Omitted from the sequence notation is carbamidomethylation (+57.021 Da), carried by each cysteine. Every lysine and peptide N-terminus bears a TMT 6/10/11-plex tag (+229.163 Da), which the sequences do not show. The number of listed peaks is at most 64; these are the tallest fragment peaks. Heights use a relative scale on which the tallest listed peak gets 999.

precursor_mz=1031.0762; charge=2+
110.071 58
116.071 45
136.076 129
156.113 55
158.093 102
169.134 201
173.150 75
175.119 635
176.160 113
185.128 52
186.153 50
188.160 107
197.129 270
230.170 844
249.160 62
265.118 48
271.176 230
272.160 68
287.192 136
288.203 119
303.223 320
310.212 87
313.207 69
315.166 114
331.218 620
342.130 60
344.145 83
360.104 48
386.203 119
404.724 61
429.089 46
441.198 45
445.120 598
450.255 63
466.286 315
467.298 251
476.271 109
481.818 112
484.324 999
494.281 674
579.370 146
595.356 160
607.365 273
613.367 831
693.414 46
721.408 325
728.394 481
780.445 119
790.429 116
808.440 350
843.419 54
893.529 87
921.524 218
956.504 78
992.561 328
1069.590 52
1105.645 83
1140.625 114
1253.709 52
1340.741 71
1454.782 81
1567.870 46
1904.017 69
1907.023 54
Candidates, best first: {"TYINSLAILDDEPVIR": "99%"}
Modified residues: only the fixed ones
Theoretical neutral mass: 2060.1357 Da
Precursor error: +1.1 ppm
Cleavages seen: 14 of 15
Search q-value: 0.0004
Precursor neutral mass: 2060.138 Da
Stretches of unproven order: P13-V14
Fragment annotation:
110.071 58 ?
116.071 45 ?
136.076 129 imm Y
156.113 55 ?
158.093 102 y1-NH3
169.134 201 internal PV-CO
173.150 75 ?
175.119 635 y1
176.160 113 ?
185.128 52 internal LA
186.153 50 ?
188.160 107 ?
197.129 270 internal PV
230.170 844 whole tag
249.160 62 ?
265.118 48 ?
271.176 230 y2-NH3
272.160 68 internal SLA
287.192 136 ?
288.203 119 y2
303.223 320 a1
310.212 87 internal PVI
313.207 69 ?
315.166 114 internal INS
331.218 620 b1
342.130 60 internal DEP
344.145 83 internal LDD
360.104 48 internal DDE
386.203 119 internal NSLA
404.724 61 ?
429.089 46 ?
441.198 45 internal DEPV
445.120 598 ?
450.255 63 ?
466.286 315 a2
467.298 251 y4-NH3
476.271 109 b2-H2O
481.818 112 ?
484.324 999 y4
494.281 674 b2
579.370 146 a3
595.356 160 y5-H2O
607.365 273 b3
613.367 831 y5
693.414 46 a4
721.408 325 b4
728.394 481 y6
780.445 119 a5
790.429 116 b5-H2O
808.440 350 b5
843.419 54 y7
893.529 87 a6
921.524 218 b6
956.504 78 y8
992.561 328 b7
1069.590 52 y9
1105.645 83 b8
1140.625 114 y10
1253.709 52 y11
1340.741 71 y12
1454.782 81 y13
1567.870 46 y14
1904.017 69 ?
1907.023 54 ?

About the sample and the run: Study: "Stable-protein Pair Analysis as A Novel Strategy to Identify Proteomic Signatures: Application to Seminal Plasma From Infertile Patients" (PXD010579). The sample material stems from Homo sapiens. Sample details: material: seminal plasma. Proteolysis was carried out with trypsin. Instrument = LTQ Orbitrap Velos; fragmentation = HCD.